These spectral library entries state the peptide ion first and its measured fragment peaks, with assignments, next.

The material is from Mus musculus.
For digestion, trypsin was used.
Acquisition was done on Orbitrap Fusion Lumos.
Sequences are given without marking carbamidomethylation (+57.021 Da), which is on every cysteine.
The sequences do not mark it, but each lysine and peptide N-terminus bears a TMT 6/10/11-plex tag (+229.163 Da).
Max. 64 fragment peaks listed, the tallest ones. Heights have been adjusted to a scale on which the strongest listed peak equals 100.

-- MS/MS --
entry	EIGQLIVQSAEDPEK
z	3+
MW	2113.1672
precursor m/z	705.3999
M/Z	rel. int.	label
602.372	100	y3
770.461	83	b5
657.378	80	b4
376.276	49	y1
230.170	45	tag ion
883.545	41	b6
844.400	23
490.319	20
943.468	19
507.184	16
742.467	16	a5
982.614	15	b7
505.319	14	y2
248.181	13
589.388	13
1113.571	11
529.319	11	b3
359.213	11	b1
472.298	10	b2
175.119	10
629.384	9	a4
378.141	9
846.441	9	y5
717.399	9	y4
422.704	9
235.083	8
1004.508	8	y7
198.088	7	internal QS-H2O
350.146	7
228.134	7	internal VQ
715.359	7
136.076	7
546.345	6
201.087	6	internal AE
301.690	6	y3++
297.156	5
855.551	5	a6
272.172	5
472.238	5
120.081	5
479.189	5
587.298	5
385.735	4
917.478	4	y6
159.077	4	internal SA
181.061	4
487.307	4	y2-H2O
1056.551	4
269.124	4
702.473	4
216.098	4	internal QS
358.182	4
155.082	4
176.160	4
915.471	4
414.190	4
329.194	4
442.276	3
199.108	3
186.087	3	internal GQ
584.361	3	y3-H2O
489.361	3
831.518	3
656.375	3
Probability: 99%

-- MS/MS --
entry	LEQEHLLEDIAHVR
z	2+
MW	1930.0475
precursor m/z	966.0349
M/Z	rel. int.	label
230.171	100	tag ion
595.368	80	y5
866.457	62	b5
178.301	61
472.298	47	b2
600.357	44	b3
729.398	43	b4
175.119	41	y1
428.262	41
343.255	40	b1
433.733	38
1202.663	37	y10
668.853	34	b9++
444.304	30	a2
315.261	27	a1
838.464	27	a5
701.406	27	a4
887.497	23
274.188	23	y2
251.151	21	internal HL
458.452	20
1776.911	19
833.108	19
376.008	19
1775.958	19
405.001	18
630.871	17
676.520	17
1141.564	17
322.187	17	internal IAH
387.678	17
1759.908	16
454.902	16
182.017	16
190.745	15
158.420	15
231.726	15
226.060	14
Probability: 99%